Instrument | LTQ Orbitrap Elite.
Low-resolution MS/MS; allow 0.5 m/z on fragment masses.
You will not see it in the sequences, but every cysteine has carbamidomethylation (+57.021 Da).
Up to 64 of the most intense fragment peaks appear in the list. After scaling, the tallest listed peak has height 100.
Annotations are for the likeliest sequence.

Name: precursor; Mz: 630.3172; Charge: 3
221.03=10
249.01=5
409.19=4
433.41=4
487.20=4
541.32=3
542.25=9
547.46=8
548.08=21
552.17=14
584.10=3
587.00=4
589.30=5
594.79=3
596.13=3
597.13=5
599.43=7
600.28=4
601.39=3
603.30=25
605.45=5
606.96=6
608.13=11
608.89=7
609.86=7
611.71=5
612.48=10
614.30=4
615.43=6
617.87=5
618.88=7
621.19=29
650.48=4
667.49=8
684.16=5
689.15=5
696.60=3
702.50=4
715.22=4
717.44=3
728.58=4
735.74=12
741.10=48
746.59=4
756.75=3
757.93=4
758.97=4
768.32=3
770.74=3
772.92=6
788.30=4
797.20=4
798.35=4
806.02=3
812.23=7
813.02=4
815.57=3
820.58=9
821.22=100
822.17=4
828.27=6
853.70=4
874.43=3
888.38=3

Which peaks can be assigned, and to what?
m/z 221.03: a2
m/z 249.01: b2
m/z 547.46: b9-H2O 2+
m/z 603.30: y10 2+
m/z 650.48: y5
m/z 667.49: y11 2+
m/z 741.10: y12 2+ or b12 2+
m/z 821.22: y13 2+

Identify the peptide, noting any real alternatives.
TFCFEPLESQIKHPR, near certain

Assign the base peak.
m/z 821.22 is assigned as y13 2+, that is, the last 13 residues (CFEPLESQIKHPR), charge 2+.

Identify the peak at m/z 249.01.
m/z 249.01 = b2; the first 2 residues (TF), charge 1+.